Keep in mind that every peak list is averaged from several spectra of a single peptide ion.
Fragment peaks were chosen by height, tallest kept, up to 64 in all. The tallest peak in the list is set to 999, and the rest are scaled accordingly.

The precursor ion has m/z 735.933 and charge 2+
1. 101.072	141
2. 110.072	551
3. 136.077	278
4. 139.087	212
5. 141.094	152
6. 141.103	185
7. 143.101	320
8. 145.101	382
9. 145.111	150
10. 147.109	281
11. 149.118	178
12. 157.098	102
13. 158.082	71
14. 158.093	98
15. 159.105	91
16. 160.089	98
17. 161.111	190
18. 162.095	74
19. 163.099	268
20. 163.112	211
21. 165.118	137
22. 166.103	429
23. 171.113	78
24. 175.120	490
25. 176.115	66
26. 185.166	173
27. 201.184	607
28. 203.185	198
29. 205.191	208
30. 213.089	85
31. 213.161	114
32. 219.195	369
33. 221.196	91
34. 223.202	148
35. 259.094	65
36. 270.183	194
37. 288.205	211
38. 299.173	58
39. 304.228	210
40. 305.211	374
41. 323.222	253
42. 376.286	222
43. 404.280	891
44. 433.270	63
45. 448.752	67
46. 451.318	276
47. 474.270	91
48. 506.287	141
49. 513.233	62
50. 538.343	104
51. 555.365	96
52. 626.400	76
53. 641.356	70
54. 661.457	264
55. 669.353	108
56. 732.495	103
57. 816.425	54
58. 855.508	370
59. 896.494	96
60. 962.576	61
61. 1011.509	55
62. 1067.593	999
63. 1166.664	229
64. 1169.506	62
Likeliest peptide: (+304.21)-VPDTQAPLGIR [almost certain]
Calculated mass: 1469.8509 Da; Matched intensity: 31%; Bonds covered: 6 of 10; Source protein: Phenylalanine--tRNA ligase beta subunit (pheT, P07395); Residues: 577-587; Organism: Escherichia coli
Fragment assignments:
Q immonium: 101.072
y1-NH3+: 158.093
y1+: 175.120
y2+: 288.205
tag ion: 305.211
a1+: 376.286
b1+: 404.280
internal PDTQA: 513.233
y5-NH3+: 538.343
y5+: 555.365
y6+: 626.400
y8+: 855.508
y10+: 1067.593

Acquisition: In terms of species, the sample is from Escherichia coli. Frag. method: HCD.